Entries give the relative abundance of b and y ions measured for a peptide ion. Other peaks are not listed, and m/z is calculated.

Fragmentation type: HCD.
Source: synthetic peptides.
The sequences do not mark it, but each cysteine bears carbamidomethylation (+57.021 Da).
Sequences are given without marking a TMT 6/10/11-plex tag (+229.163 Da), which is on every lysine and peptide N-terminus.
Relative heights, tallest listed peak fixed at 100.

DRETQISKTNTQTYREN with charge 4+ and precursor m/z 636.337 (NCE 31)
(315.674 33) = b3^2+
(544.642 67) = b10^3+
(578.325 67) = b11^3+
(621.011 100) = b12^3+
(654.693 67) = b13^3+
(682.315 33) = y5
(709.048 33) = b14^3+
(785.905 67) = y11^2+
(842.447 33) = y12^2+

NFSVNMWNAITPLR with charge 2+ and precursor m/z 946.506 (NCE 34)
(175.119 62) = y1
(288.203 3) = y2
(344.213 100) = b1
(385.256 52) = y3
(486.303 40) = y4
(491.282 61) = b2
(578.314 54) = b3
(599.388 12) = y5
(670.425 17) = y6
(677.382 43) = b4
(784.468 22) = y7
(791.425 47) = b5
(922.465 60) = b6
(970.547 24) = y8
(1101.587 13) = y9
(1108.545 12) = b7
(1215.630 39) = y10
(1222.588 14) = b8
(1293.625 15) = b9
(1314.699 14) = y11
(1401.731 32) = y12
(1406.709 12) = b10
(1507.756 8) = b11
(1548.799 15) = y13
(1717.893 5) = b13

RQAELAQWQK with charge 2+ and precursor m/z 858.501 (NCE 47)
(376.276 97) = y1
(386.271 100) = b1
(414.250 13) = b5^2+
(504.334 49) = y2
(513.798 10) = b7^2+
(514.330 15) = b2
(585.367 13) = b3
(690.414 28) = y3
(714.410 64) = b4
(818.472 8) = y4
(827.494 18) = b5
(898.531 36) = b6
(1026.589 13) = b7

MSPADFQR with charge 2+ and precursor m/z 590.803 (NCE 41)
(175.119 67) = y1
(303.178 8) = y2
(361.211 37) = b1
(367.185 1) = y6^2+
(448.243 50) = b2
(450.246 100) = y3
(545.295 2) = b3
(565.273 5) = y4
(616.333 17) = b4
(636.310 3) = y5
(731.360 100) = b5
(733.363 19) = y6
(820.395 17) = y7
(878.428 8) = b6

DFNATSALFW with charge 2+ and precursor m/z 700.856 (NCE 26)
(205.097 21) = y1
(352.166 37) = y2
(677.346 7) = b4
(865.425 12) = b6
(936.462 72) = b7
(1049.547 100) = b8
(1196.615 24) = b9

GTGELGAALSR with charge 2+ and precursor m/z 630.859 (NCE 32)
(175.119 100) = y1
(287.192 20) = b1
(388.239 20) = b2
(574.303 80) = b4
(687.415 60) = y7
(744.409 40) = b6
(815.446 40) = b7
(886.483 60) = b8
(999.567 20) = b9
(1086.599 20) = b10

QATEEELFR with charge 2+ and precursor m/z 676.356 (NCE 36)
(175.119 77) = y1
(322.187 10) = y2
(358.229 43) = b1
(429.266 22) = b2
(435.271 32) = y3
(530.314 17) = b3
(564.314 26) = y4
(659.356 36) = b4
(693.357 24) = y5
(788.399 49) = b5
(822.399 6) = y6
(917.441 100) = b6
(923.447 20) = y7
(994.484 46) = y8
(1030.525 38) = b7

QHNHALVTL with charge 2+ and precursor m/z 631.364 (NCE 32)
(233.150 6) = y2
(358.229 2) = b1
(373.698 40) = b4^2+
(409.217 100) = b5^2+
(465.759 74) = b6^2+
(495.288 4) = b2
(515.293 29) = b7^2+
(565.817 3) = b8^2+
(609.331 8) = b3
(653.398 1) = y6
(746.390 5) = b4
(817.427 5) = b5
(930.511 3) = b6
(1029.579 2) = b7

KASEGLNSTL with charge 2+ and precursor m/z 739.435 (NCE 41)
(132.102 7) = y1
(233.150 13) = y2
(466.284 100) = b5^2+
(522.826 36) = b6^2+
(579.848 57) = b7^2+
(587.428 22) = b1
(623.364 8) = b8^2+
(658.465 7) = b2
(745.497 5) = b3
(874.540 13) = b4
(931.561 20) = b5
(1044.645 6) = b6
(1158.688 4) = b7

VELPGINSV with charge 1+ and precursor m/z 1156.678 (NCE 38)
(319.161 2) = y3
(329.239 23) = b1
(458.281 100) = b2
(571.365 30) = b3
(586.320 9) = y6
(668.418 3) = b4
(725.440 12) = b5
(838.524 2) = b6
(952.567 2) = b7

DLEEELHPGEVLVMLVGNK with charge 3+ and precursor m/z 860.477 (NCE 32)
(345.197 4) = b1
(376.276 15) = y1
(458.281 2) = b2
(490.319 15) = y2
(547.340 86) = y3
(587.324 5) = b3
(596.806 2) = b8^2+
(625.317 9) = b9^2+
(646.409 59) = y4
(689.838 48) = b10^2+
(716.366 9) = b4
(739.372 66) = b11^2+
(742.939 10) = y12^2+
(759.493 40) = y5
(795.914 78) = b12^2+
(811.469 6) = y13^2+
(845.448 100) = b13^2+
(868.010 2) = y14^2+
(890.533 58) = y6
(910.969 53) = b14^2+
(958.493 60) = b6
(967.511 32) = b15^2+
(989.602 34) = y7
(1017.045 16) = b16^2+
(1045.556 5) = b17^2+
(1095.552 48) = b7
(1102.686 21) = y8
(1201.754 8) = y9
(1330.797 2) = y10
(1387.818 3) = y11
(1484.871 18) = y12

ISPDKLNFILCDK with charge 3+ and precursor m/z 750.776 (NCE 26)
(343.254 33) = b1
(376.276 67) = y1
(556.858 17) = b6^2+
(613.879 33) = b7^2+
(642.366 50) = b4
(651.333 33) = y3
(687.413 50) = b8^2+
(743.955 83) = b9^2+
(764.417 50) = y4
(800.497 67) = b10^2+
(804.981 100) = y9^2+
(877.501 17) = y5
(880.513 17) = b11^2+
(911.021 33) = y11^2+
(938.026 100) = b12^2+
(954.537 67) = y12^2+

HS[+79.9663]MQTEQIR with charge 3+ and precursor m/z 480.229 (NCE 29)
(175.119 25) = y1
(184.118 3) = b1^2+
(267.617 8) = b2^2+
(288.203 9) = y2
(323.680 8) = y5^2+
(333.138 4) = b3^2+
(367.229 15) = b1
(387.709 4) = y6^2+
(397.167 21) = b4^2+
(416.262 31) = y3
(453.229 2) = y7^2+
(534.227 5) = b2
(545.304 47) = y4
(646.352 100) = y5
(665.268 2) = b3
(774.410 27) = y6
(793.327 2) = b4

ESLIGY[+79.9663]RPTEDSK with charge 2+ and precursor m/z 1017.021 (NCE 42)
(359.213 51) = b1
(376.276 27) = y1
(446.245 60) = b2
(463.308 100) = y2
(559.329 69) = b3
(578.335 14) = y3
(672.413 36) = b4
(707.377 5) = y4
(728.358 3) = b10^2+
(729.434 19) = b5
(785.871 6) = b11^2+
(808.425 5) = y5
(829.387 3) = b12^2+
(837.919 6) = y12^2+
(905.478 29) = y6
(972.464 9) = b6
(1128.565 6) = b7
(1361.630 3) = y9
(1570.735 16) = b11